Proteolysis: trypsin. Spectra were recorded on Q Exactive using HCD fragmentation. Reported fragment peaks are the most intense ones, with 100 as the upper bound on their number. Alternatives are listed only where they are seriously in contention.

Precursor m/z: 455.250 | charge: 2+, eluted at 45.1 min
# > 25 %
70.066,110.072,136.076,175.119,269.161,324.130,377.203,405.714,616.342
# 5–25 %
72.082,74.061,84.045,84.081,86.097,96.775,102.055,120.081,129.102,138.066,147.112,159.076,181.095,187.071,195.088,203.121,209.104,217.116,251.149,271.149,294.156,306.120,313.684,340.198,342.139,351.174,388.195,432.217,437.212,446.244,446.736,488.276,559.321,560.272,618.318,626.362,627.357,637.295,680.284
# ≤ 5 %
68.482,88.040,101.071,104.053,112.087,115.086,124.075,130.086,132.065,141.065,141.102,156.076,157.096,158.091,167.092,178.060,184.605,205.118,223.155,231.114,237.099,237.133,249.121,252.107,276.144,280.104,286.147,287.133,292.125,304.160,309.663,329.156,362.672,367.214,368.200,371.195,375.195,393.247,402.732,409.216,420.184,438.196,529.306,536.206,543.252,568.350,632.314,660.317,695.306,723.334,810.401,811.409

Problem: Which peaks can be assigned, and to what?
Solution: y1 +R at 175.119 | y2 +E at 304.160 | y3 +A at 375.195 | y4 +L at 488.276 | y5 +A at 559.321 | y6 +G at 616.342 | y7^2 +H at 377.203 | y8 +G at 810.401 | y8^2 at 405.714 | b2 +VG at 157.096 | b3 +H at 294.156 | b4 +G at 351.174 | b8^2 at 368.200 | y1-17 at 158.091 | y2-18 at 286.147 | y2-17 at 287.133 | b3-18 at 276.144 | b4-18^2 at 167.092 | a2 at 129.102 | parent-18^2 at 446.244 | parent-17^2 at 446.736 | int(GH) at 195.088 | int(GHG) at 252.107 | immonium V at 72.082 | immonium E-18 at 84.045 | immonium L/I at 86.097 | immonium E at 102.055 | immonium H at 110.072 | immonium R-17 at 112.087

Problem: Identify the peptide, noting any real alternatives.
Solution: VGHGALAER
Confidence in the match: 99%

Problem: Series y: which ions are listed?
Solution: y1, y2, y3, y4, y5, y6, y7 and y8.

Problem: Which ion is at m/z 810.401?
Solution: The signal at m/z 810.401 corresponds to y8, namely the last 8 residues (GHGALAER), charge 1+.

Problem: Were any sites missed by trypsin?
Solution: None.